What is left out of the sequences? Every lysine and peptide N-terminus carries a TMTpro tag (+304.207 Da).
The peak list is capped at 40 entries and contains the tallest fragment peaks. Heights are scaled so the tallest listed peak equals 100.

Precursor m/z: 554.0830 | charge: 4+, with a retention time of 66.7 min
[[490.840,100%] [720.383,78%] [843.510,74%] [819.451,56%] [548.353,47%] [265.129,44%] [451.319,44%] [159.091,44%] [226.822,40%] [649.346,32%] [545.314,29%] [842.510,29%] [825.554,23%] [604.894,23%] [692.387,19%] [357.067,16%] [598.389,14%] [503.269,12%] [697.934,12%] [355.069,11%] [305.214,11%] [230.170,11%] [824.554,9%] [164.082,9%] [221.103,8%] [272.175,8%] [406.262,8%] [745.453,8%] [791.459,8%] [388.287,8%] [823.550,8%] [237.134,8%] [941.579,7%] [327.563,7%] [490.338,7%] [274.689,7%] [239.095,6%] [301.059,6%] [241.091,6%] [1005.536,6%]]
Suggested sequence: TEGGAVWLDPKK
How sure: 99%
Mods: only the fixed ones
Formula: C83[13C]21H168N18[15N]6O27
Monoisotopic mass: 2212.3037 Da
Mass error: -0.4 ppm
Bonds covered: 8 of 11
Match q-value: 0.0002
Explained peaks:
m/z 451.319: y(1)
m/z 490.840: y(3)^2
m/z 327.563: y(3)^3
m/z 548.353: y(4)^2
m/z 604.894: y(5)^2
m/z 697.934: y(6)^2
m/z 406.262: b(1)
m/z 649.346: b(4)
m/z 720.383: b(5)
m/z 819.451: b(6)
m/z 1005.536: b(7)
m/z 692.387: a(5)
m/z 791.459: a(6)
m/z 159.091: imm. W
m/z 305.214: tag ion

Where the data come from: The protease used was trypsin. For these measurements the instrument was Orbitrap Fusion Lumos.